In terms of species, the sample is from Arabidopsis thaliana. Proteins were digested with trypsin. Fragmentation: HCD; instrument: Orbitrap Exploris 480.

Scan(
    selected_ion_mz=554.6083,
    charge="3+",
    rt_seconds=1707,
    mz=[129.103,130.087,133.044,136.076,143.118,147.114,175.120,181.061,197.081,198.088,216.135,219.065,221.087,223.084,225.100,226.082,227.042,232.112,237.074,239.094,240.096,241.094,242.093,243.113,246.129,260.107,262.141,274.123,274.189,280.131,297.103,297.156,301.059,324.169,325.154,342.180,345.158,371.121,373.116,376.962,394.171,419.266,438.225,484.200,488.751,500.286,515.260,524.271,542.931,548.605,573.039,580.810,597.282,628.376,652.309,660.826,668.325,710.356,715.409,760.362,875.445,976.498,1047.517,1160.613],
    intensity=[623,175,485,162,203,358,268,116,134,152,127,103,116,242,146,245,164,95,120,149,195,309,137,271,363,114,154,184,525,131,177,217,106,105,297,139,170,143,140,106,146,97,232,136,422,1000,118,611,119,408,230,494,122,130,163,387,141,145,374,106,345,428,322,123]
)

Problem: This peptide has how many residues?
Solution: It has 14 residues.

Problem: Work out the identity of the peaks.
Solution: 175.120 -> y1 +R, 274.189 -> y2 +V, 500.286 -> y4 +PE, 628.376 -> y5 +K, 715.409 -> y6 +S, 875.445 -> y7 +C[Carbamidomethyl], 438.225 -> y7(2+), 976.498 -> y8 +T, 488.751 -> y8(2+), 1047.517 -> y9 +A, 524.271 -> y9(2+), 1160.613 -> y10 +L, 580.810 -> y10(2+), 660.826 -> y11(2+) +C[Carbamidomethyl], 710.356 -> y12(2+) +V, 243.113 -> b2 +QN, 342.180 -> b3 +V, 515.260 -> y9-18(2+), 652.309 -> y11-17(2+), 225.100 -> b2-18, 226.082 -> b2-17, 324.169 -> b3-18, 325.154 -> b3-17, 484.200 -> b4-18, 597.282 -> b5-18, 668.325 -> b6-18, 548.605 -> precursor-18(3+), 216.135 -> int SK, 232.112 -> int VC[Carbamidomethyl]-28, 246.129 -> int C[Carbamidomethyl]L-28, 260.107 -> int VC[Carbamidomethyl], 274.123 -> int C[Carbamidomethyl]L, 345.158 -> int C[Carbamidomethyl]LA, 133.044 -> Imm-C(cam)

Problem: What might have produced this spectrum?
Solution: QNVC[Carbamidomethyl]LATC[Carbamidomethyl]SKPEVR [0.99]

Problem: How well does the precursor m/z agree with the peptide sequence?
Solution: That is an error of +0.3 ppm, since the calculated m/z is 554.6081.

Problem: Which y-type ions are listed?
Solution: y1, y2, y4, y5, y6, y7, y8, y9, y10, y11 and y12.

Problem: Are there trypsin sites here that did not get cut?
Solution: No, none.